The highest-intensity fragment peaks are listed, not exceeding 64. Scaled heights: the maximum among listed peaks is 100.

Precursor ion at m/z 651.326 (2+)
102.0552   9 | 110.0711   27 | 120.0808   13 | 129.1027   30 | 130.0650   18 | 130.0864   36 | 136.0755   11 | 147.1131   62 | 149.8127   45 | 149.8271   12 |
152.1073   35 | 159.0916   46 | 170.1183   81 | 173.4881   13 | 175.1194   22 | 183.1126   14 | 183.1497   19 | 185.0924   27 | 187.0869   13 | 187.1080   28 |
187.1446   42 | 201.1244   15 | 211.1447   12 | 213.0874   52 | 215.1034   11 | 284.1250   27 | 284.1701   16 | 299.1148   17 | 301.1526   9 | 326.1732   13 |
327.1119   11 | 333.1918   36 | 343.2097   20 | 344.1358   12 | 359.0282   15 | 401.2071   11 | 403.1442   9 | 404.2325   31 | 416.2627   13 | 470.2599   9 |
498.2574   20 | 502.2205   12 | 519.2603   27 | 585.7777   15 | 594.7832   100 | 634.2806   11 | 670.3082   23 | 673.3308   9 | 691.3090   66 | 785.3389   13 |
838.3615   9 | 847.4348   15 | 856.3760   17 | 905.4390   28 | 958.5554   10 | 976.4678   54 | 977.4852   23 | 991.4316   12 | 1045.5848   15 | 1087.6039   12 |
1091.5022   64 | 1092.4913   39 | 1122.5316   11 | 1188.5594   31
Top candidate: IPDAK[hydroxyisobutyryl]GDDAWK, 90%
Mods: hydroxyisobutyrylation on K5
Backbone bonds with an ion: 10 of 10
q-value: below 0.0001
Protein: Protein unc-13 homolog A (Unc13a, Q4KUS2)
Species: Mus musculus
Neutral mass: 1300.637 Da
Order not fixed by the main ion series: none
Peak assignments:
594.7832: y10(2+)
691.3090: y6
1091.5022: y9
147.1131: y1
976.4678: y8
213.0874: PD internal
159.0916: imm(W)
130.0864: y1-17
333.1918: y2
1188.5594: y10
404.2325: y3
129.1027: y1-18
905.4390: y7
519.2603: y4
185.0924: PD-28 internal
284.1250: PDA internal
670.3082: PDAK[hydroxyisobutyryl]GD internal
498.2574: PDAK[hydroxyisobutyryl] internal
183.1497: a2
585.7777: y10-18(2+)
326.1732: b3
211.1447: b2
502.2205: y4-17
634.2806: y5
401.2071: DAK[hydroxyisobutyryl] internal

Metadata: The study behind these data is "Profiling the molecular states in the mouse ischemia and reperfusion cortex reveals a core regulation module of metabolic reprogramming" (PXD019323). Species: Mus musculus. The study examines how lactate accumulating during the ischemia stage of ischemic stroke affects brain injury through protein lysine lactylation. Label-free proteome and lactylproteome profiling compared mouse ischemic cortex from sham mice, mice after 6 h ischemia, and mice after 1.5 h ischemia plus 24 h reperfusion, with three replicates per group. Enzyme: trypsin. MS2 spectra: HCD, acquired on Q Exactive Plus.